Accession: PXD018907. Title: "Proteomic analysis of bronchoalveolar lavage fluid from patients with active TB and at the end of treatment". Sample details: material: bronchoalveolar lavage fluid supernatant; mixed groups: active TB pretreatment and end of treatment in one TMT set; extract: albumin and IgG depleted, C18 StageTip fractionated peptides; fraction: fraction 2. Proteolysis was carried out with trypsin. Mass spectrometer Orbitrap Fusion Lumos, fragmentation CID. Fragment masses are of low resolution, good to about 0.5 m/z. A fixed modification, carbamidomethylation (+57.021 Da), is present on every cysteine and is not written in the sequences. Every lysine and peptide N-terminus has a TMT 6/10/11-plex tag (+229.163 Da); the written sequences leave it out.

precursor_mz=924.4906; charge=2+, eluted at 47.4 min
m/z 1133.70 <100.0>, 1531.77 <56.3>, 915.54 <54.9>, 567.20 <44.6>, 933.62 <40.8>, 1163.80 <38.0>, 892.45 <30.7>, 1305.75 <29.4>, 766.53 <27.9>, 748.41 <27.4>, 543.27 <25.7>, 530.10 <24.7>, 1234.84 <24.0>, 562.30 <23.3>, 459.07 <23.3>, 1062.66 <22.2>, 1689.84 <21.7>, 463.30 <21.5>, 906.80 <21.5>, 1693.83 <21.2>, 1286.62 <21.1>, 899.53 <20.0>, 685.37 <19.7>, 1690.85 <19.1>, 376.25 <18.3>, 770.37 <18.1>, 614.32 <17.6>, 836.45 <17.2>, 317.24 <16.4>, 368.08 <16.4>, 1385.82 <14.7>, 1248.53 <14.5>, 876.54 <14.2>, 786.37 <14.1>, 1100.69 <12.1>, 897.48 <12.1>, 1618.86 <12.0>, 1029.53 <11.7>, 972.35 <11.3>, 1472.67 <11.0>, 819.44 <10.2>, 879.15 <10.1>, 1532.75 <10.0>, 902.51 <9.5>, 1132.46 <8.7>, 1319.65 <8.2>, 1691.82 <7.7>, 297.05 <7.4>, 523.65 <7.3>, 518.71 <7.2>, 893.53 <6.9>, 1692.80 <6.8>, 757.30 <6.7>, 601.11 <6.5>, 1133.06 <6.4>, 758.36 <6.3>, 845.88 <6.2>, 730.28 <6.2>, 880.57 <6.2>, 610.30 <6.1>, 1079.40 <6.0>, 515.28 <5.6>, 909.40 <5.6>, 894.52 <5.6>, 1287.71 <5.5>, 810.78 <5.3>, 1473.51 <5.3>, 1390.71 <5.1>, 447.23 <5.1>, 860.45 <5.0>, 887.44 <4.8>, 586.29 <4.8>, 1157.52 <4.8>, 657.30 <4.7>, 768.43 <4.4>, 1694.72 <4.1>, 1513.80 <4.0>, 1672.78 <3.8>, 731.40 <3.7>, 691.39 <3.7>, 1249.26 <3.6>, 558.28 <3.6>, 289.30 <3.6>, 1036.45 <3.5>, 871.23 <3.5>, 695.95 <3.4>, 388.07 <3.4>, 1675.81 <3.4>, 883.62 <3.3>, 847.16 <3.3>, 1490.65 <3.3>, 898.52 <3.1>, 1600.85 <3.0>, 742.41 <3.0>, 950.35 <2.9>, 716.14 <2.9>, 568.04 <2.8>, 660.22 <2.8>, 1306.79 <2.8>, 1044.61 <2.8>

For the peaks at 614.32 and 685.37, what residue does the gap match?
The separation is 71.05, consistent with alanine (A) at residue mass 71.04.

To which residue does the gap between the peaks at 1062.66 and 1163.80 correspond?
gap=101.14; residue=threonine (T); residue mass=101.05

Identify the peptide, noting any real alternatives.
SPEAATEGGAGEVSK
Reliability: 0.99

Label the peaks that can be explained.
289.30: a1, 317.24: b1, 376.25: y1, 463.30: y2, 515.28: a3, 543.27: b3, 562.30: y3, 586.29: a4, 614.32: b4, 657.30: a5, 685.37: b5, 691.39: y4, 748.41: y5, 766.53: y14++, 768.43: b6-H2O, 786.37: b6, 819.44: y6, 876.54: y7, 887.44: a7, 897.48: b7-H2O, 898.52: b7-H2O iso1, 933.62: y8, 972.35: b8, 1029.53: b9, 1044.61: y9-H2O, 1062.66: y9, 1100.69: b10, 1157.52: b11, 1163.80: y10, 1234.84: y11, 1286.62: b12, 1305.75: y12, 1306.79: y12 iso1, 1385.82: b13, 1472.67: b14, 1473.51: b14 iso1, 1513.80: y14-H2O, 1531.77: y14, 1532.75: y14 iso1

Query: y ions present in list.
y1, y2, y3, y4, y5, y6, y7, y8, y9, y10, y11, y12 and y14.